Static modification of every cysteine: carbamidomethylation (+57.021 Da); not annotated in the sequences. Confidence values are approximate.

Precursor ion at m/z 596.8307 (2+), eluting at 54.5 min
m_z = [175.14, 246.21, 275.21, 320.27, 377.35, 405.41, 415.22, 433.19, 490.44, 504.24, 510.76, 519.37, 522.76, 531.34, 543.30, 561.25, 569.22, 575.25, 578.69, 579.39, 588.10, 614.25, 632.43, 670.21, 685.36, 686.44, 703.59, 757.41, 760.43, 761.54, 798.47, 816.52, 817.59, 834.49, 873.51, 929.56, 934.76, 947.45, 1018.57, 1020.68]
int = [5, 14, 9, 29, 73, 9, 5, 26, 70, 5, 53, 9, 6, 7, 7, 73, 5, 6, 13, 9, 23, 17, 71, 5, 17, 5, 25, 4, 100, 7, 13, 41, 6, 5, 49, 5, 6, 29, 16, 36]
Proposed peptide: TAFIQAAIMAR (confidence 99%)
PTMs: none
Chemical formula: C53H89N15O14S
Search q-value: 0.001
Neutral mass: 1191.647 Da
Peptide ends: one end was not made by the enzyme
Residues whose order the peaks leave open: T1-A2
Peaks accounted for: y1 at 175.14, y2 at 246.21, b3 at 320.27, y3 at 377.35, a4 at 405.41, b4-H2O at 415.22, b4 at 433.19, y4 at 490.44, y9²⁺ at 510.76, y5 at 561.25, precursor-H2O²⁺ at 588.10, y6 at 632.43, b7-H2O at 685.36, b7 at 703.59, y7 at 760.43, y7 isotope at 761.54, b8-H2O at 798.47, b8 at 816.52, b8 isotope at 817.59, y8 at 873.51, b9-H2O at 929.56, b9 at 947.45, b10 at 1018.57, y9 at 1020.68

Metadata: The sample originates from Oncorhynchus mykiss. Sample details: material: egg; extract: 1% SDS lysate, in-gel trypsin digest. Digestion was done with trypsin. The instrument in this experiment was LTQ Orbitrap Elite; ions were fragmented by CID. MS2 resolution: low (0.5 m/z tolerance).